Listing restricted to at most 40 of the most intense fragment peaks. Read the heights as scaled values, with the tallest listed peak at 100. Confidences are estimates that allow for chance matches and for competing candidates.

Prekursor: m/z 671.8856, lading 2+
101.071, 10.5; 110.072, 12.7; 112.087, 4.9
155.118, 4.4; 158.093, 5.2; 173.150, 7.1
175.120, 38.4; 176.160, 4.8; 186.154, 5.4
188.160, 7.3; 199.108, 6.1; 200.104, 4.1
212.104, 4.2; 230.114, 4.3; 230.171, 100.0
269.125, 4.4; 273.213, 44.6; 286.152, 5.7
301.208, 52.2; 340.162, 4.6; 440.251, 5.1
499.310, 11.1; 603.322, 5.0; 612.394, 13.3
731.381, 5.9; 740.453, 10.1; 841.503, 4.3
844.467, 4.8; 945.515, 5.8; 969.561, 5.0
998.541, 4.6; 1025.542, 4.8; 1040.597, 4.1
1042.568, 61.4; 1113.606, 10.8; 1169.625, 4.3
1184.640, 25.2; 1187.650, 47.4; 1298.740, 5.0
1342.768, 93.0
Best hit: (tmt)-APTIQTQAQR (99%)
Formula: C54[13C]4H100N17[15N]O18
Calculated mass: 1341.7568 Da
Matched intensity: 78%
Bond coverage: 9 of 9
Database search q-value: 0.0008
Source protein: RNA polymerase II-associated factor 1 homolog (PAF1, Q8N7H5)
Taxon: Homo sapiens
Precursor neutral mass: 1341.757 Da
Order not shown by the fragments: none
Fragment assignments:
175.120 y1+
603.322 y5+
731.381 y6+
844.467 y7+
945.515 y8+
1042.568 y9+
301.208 b1+
499.310 b3+
612.394 b4+
740.453 b5+
841.503 b6+
969.561 b7+
1040.597 b8+
158.093 y1-NH3+
286.152 y2-NH3+
1025.542 y9-NH3+
273.213 a1+
1342.768 parent+
199.108 internal-PT
200.104 internal-QA
212.104 internal-QT-H2O
230.114 internal-QT
440.251 internal-PTIQ
101.071 imm. Q
112.087 imm. R-NH3
230.171 whole tag

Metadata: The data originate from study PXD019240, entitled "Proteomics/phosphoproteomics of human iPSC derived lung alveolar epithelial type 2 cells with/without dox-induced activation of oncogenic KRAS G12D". Material from Homo sapiens was analysed. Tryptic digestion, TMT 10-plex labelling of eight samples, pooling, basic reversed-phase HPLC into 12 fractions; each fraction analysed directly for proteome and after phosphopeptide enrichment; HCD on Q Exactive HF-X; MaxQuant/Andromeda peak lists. Sample conditions: strain: iPSC line with NKX2-1 GFP and SFTPC tdTomato reporters; material: iPSC-derived alveolar epithelial type 2 cells; genotype: doxycycline-inducible KRAS G12D in AAVS1; extract: whole proteome; tmt mix: doxycycline vs vehicle. Digestion: trypsin. The peptides were measured on Q Exactive HF-X. The peak lists were processed by MaxQuant, which moves fragments of known charge to their 1+ m/z.